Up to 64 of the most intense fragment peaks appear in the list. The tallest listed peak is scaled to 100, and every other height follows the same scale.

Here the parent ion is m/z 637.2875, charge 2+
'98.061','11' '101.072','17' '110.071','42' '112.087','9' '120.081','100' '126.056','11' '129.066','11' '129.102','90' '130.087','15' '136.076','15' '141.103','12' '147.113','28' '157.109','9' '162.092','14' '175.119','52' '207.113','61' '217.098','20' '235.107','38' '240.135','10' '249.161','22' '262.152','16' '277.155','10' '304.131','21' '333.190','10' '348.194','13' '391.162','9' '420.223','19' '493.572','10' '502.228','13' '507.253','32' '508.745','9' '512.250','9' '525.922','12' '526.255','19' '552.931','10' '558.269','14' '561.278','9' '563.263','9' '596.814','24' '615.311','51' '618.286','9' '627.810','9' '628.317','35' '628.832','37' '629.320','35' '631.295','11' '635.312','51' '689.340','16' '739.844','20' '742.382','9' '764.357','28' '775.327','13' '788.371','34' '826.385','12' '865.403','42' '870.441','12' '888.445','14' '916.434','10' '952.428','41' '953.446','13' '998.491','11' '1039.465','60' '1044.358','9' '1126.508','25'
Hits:
#1 FSSSTEQSSASR, near certain, 99%
Precursor error: +1.7 ppm
Cleavages seen: 11 of 11
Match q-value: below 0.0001
Observed mass: 1272.560 Da
Stretches of unproven order: none
Assignments: {"175.119": "y1", "262.152": "y2", "333.190": "y3", "420.223": "y4", "507.253": "y5", "635.312": "y6", "764.357": "y7", "865.403": "y8", "952.428": "y9", "1039.465": "y10", "1126.508": "y11", "235.107": "b2", "157.109": "y1-H2O", "618.286": "y6-NH3", "217.098": "b2-H2O", "304.131": "b3-H2O", "391.162": "b4-H2O", "207.113": "a2", "101.072": "Q immonium", "112.087": "R-NH3 immonium", "120.081": "F immonium"}

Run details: The study covers Homo sapiens and Mus musculus. Peptides were generated by digestion with trypsin. These spectra were measured on Q Exactive.